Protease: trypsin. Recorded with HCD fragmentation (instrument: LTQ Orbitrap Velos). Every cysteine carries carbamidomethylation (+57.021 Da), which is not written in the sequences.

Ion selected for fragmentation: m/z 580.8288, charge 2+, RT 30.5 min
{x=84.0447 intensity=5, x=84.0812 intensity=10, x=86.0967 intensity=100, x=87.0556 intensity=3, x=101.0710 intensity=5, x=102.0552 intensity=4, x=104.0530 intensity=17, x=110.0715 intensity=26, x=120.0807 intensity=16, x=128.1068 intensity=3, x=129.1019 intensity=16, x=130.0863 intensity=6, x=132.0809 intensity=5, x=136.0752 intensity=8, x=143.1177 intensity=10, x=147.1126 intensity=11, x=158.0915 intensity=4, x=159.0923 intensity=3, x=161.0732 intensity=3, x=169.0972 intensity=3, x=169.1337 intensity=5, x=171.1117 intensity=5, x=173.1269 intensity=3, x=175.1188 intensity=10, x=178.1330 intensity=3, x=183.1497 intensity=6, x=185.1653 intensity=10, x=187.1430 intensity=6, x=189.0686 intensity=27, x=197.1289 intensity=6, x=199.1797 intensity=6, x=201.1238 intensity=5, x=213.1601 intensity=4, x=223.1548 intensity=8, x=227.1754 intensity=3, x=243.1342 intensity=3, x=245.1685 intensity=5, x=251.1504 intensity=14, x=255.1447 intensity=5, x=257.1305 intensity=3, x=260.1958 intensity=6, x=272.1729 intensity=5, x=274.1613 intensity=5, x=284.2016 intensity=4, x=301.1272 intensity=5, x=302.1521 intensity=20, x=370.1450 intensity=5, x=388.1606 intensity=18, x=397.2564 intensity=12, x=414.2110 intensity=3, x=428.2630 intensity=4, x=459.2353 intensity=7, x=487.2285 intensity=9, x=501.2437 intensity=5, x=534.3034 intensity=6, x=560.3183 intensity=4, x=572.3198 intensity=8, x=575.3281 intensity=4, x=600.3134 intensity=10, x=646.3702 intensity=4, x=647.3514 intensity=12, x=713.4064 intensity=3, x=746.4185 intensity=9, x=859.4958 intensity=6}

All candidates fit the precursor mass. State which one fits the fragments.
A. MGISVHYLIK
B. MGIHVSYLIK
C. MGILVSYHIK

MGILVSYHIK, labeled C.

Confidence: 99%
Matched peaks: imm K-17 84.0812, imm L/I 86.0967, imm M 104.0530, imm H 110.0715, y1-18 129.1019, y1-17 130.0863, imm Y 136.0752, GI-28 internal 143.1177, y1 147.1126, a2 161.0732, GI internal 171.1117, LV-28 internal 185.1653, b2 189.0686, IL-28 internal 199.1797, LV internal 213.1601, HI-28 internal 223.1548, IL internal 227.1754, HI internal 251.1504, y2 260.1958, a3 274.1613, YH internal 301.1272, b3 302.1521, SYH internal 388.1606, y3 397.2564, YHI internal 414.2110, VSYH internal 487.2285, SYHI internal 501.2437, y4 560.3183, precursor-17^2+ 572.3198, y5 647.3514, y6 746.4185, y7 859.4958